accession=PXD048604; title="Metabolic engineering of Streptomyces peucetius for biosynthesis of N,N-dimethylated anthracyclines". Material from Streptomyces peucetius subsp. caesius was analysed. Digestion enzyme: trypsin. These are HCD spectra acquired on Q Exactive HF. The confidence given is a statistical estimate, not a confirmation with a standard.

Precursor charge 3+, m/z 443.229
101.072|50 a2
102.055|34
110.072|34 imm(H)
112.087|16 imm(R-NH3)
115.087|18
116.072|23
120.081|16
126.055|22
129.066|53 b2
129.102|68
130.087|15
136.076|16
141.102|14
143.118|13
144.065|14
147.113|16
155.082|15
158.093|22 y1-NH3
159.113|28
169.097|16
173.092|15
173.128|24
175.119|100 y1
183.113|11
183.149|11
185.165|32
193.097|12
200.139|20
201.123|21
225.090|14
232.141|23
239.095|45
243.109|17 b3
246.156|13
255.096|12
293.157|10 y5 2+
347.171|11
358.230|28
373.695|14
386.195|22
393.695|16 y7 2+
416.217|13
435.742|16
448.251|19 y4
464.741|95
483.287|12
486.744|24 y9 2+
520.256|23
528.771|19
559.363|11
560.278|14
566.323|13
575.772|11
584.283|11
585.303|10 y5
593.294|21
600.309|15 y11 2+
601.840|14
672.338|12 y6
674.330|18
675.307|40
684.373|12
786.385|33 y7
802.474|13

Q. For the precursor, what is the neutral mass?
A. From (m/z − 1.00728) × 3 we get 1326.665 Da.

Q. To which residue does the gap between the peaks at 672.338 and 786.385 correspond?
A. Spacing 114.047 -> asparagine (N), residue mass 114.043.

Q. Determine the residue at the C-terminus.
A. Residue: arginine (R).

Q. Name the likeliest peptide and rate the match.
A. AGNLSVNSHSSVR (very strong)

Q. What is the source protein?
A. Aldehyde dehydrogenase family protein (OGH68_06725, A0ABY6I5C3), residues 406 to 418.

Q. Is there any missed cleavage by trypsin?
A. No, none.

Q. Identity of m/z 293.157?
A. What appears at m/z 293.157 is y5 2+, namely the last 5 residues (HSSVR), charge 2+.